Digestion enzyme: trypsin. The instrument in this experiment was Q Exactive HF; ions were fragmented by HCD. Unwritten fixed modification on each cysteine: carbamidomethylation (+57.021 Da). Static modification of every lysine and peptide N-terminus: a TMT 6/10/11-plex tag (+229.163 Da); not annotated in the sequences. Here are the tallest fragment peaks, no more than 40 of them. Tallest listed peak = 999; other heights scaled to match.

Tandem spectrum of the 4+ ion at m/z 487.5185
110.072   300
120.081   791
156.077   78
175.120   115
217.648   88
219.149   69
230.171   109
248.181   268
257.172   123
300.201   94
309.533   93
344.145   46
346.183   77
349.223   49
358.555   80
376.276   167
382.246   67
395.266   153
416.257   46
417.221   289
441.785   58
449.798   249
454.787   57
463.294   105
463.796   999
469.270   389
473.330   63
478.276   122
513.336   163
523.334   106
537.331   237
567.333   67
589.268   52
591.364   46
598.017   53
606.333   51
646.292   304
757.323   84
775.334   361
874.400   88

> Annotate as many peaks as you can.
175.120 [y1], 346.183 [y3], 417.221 [y4], 589.268 [y6], 646.292 [y7], 775.334 [y8], 874.400 [y9], 395.266 [b3^2], 463.796 [b4^2], 309.533 [b4^3], 537.331 [b5^2], 358.555 [b5^3], 757.323 [y8-H2O], 454.787 [b4-H2O^2], 110.072 [imm(H)], 120.081 [imm(F)], 230.171 [intact tag]

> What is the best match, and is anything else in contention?
KTTHFVEGGDAGNR (confidence 0.99)

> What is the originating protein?
Large ribosomal subunit protein uL30 (Rpl7, P05426), residues 235 to 248 (other genes whose proteins hold it: 3).